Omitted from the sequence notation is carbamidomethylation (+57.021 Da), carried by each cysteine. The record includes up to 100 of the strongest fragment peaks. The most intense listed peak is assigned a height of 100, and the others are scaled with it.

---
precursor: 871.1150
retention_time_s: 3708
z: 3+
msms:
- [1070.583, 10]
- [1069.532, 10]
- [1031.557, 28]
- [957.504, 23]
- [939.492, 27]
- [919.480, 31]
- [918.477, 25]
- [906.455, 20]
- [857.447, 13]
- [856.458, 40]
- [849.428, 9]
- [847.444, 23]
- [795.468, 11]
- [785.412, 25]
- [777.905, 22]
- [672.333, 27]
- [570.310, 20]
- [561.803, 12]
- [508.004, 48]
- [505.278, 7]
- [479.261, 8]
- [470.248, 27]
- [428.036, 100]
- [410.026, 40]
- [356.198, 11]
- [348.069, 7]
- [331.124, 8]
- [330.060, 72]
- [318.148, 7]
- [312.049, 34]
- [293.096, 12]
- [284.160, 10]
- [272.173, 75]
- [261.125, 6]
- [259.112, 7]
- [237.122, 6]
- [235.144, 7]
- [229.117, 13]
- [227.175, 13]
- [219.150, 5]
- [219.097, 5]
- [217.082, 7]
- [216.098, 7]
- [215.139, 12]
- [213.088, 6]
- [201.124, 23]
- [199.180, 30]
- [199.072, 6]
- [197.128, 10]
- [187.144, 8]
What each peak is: y3 2+ = 187.144, y9 = 1069.532, b6 = 672.333, b7 = 785.412, b8 = 856.458, b9 = 957.504, b9 2+ = 479.261, b10 = 1070.583, y8-CH4SO = 906.455, b9-H2O = 939.492, b9-H2O 2+ = 470.248, b11-H2O 2+ = 570.310, GM(ox)I internal = 318.148
Candidate: RAITDDIATLSAVSQVDYDGM(ox)ILK
Est. probability: 90%
Could also be: n/a
Mods: oxidation on M21
Elemental formula: C112H187N29O40S
Calculated mass: 2610.3211 Da
Precursor mass error: +0.8 ppm
Share of listed intensity explained: 25%
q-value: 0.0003
Residues whose order the peaks leave open: R1-D6, S11-Q15, V16-M21, I22-K24

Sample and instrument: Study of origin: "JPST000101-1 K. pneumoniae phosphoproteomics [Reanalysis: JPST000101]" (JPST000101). Derived from Klebsiella pneumoniae. Recorded for this sample: extract: phosphopeptide enrichment. Protein digestion was performed with trypsin. The instrument used was TripleTOF 5600.